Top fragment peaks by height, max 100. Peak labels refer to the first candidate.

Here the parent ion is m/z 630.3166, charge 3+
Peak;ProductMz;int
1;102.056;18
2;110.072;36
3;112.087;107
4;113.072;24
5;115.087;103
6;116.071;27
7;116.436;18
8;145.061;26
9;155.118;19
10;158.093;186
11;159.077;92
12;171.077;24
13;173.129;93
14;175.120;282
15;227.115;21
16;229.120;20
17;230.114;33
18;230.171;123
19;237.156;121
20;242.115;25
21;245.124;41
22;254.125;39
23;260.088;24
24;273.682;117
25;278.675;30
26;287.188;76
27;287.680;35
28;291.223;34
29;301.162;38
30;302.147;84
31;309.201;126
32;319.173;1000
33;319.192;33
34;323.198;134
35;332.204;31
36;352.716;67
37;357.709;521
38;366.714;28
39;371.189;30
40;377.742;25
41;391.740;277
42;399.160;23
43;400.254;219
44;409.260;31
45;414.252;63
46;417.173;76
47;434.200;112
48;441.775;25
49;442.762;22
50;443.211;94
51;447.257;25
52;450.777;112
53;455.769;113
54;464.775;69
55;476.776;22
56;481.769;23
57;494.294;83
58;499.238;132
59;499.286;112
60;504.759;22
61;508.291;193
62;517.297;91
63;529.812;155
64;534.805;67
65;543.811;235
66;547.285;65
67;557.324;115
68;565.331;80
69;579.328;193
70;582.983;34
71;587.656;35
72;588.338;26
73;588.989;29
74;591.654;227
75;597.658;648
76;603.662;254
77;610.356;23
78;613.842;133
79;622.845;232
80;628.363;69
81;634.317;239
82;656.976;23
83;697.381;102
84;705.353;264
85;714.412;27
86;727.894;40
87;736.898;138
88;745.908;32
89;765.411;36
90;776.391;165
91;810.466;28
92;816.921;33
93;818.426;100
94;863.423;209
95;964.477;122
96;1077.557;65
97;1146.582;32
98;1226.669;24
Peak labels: 112.087 -> R-NH3 immonium, 145.061 -> int. GS, 158.093 -> y1-NH3, 159.077 -> int. SA, 175.120 -> y1, 229.120 -> int. ID, 230.114 -> int. SAA, 230.171 -> tag ion, 237.156 -> b2++, 245.124 -> y2-NH3, 260.088 -> int. DGS, 278.675 -> b3-H2O++, 287.680 -> b3++, 301.162 -> y3-H2O, 302.147 -> y3-NH3, 319.173 -> y3, 323.198 -> b4++, 357.709 -> b5-H3PO4++, 414.252 -> b6-H3PO4++, 417.173 -> y4-NH3, 434.200 -> y4, 464.775 -> b7-H3PO4++, 504.759 -> b7-H2O++, 508.291 -> b8-H3PO4++, 543.811 -> b9-H3PO4++, 547.285 -> y5, 557.324 -> b3-NH3, 579.328 -> b10-H3PO4++, 597.658 -> parent-H3PO4+++, 622.845 -> b11-H3PO4++, 628.363 -> b4-NH3, 634.317 -> y6, 705.353 -> y7, 714.412 -> b5-H3PO4, 736.898 -> b13-H3PO4++, 765.411 -> b14-H3PO4++, 776.391 -> y8, 863.423 -> y9, 964.477 -> y10, 1077.557 -> y11, 1146.582 -> y12-H3PO4
Candidate: (tmt)-SRTAS(ph)LTSAASIDGSR
Confidence in the match: 0.99
Chemical formula: C70[13C]4H131N23[15N]O31P
Theoretical neutral mass: 1887.9254 Da
Mass error: +1.3 ppm
Cleavages seen: 13 of 15
Source protein: Protein NDRG2 (Ndrg2, Q9QYG0)
Species: Mus musculus

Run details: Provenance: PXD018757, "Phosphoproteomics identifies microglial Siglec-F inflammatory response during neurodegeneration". This one is from Mus musculus. The sample: method: TMT labelled, phosphopeptide enrichment, LC-MS/MS. Proteins were proteolysed with trypsin. Tandem mass spectra were obtained by HCD.